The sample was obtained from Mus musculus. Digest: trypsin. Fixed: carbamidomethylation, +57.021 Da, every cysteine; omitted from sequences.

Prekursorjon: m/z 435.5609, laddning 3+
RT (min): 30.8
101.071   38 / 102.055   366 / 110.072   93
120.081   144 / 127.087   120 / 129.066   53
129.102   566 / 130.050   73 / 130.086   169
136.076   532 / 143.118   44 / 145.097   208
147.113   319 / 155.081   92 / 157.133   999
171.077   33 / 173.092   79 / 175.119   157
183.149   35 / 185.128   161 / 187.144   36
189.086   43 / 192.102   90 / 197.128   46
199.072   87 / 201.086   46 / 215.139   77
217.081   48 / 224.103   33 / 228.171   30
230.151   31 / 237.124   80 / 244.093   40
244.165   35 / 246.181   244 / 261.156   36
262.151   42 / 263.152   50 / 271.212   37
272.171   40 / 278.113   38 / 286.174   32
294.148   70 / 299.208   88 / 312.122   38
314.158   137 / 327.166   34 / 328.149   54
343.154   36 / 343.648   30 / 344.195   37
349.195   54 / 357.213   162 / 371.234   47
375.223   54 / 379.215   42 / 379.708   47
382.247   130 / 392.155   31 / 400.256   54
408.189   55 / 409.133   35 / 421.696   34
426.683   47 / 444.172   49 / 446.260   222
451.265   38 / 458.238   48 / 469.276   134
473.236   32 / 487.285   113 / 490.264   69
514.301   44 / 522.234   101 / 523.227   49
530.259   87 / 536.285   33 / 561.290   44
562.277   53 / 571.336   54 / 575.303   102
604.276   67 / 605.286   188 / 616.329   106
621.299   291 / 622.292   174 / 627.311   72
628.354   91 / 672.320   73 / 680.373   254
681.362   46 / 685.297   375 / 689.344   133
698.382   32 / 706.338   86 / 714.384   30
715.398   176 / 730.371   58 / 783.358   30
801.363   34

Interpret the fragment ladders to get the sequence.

Precursor m/z = 435.5609, charge = 3+, neutral mass = 1303.661 Da.

y series, read from the C-terminus, beginning at water plus a proton (19.018):
y1 147.113: +128.095 = K
y2 246.181: +99.068 = V
y3 375.223: +129.042 = E
y4 446.260: +71.037 = A
y5 575.303: +129.043 = E
y6 689.344: +114.041 = N
Difference between MH+ and the last y ion: 615.32 = a stretch of undetermined residues

Take a proton (1.007) as the start and read the b series from the N-terminus:
b ion 299.208: +298.201 = a stretch of undetermined residues
b ion 400.256: +101.048 = T
b ion 487.285: +87.029 = S
b ion 616.329: +129.044 = E
b ion 730.371: +114.042 = N

From these steps alone: <298.201>TSENEAEVK.

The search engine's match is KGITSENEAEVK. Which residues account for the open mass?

298.201: KGI, 298.200 by calculation
Whole peptide: calculated 1303.662 Da, measured 1303.661.

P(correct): 99%
Identified fragments: y1 147.113 | y2 246.181 | y3 375.223 | y4 446.260 | y5 575.303 | y6 689.344 | b3 299.208 | b4 400.256 | b5 487.285 | b6 616.329 | b7 730.371 | y1-H2O 129.102 | y1-NH3 130.086 | y2-H2O 228.171 | y3-H2O 357.213 | y6-NH3 672.320 | y7-NH3 801.363 | b4-H2O 382.247 | b5-H2O 469.276 | b8-NH3^2 421.696 | a3 271.212 | int ENEA 444.172 | E immonium 102.055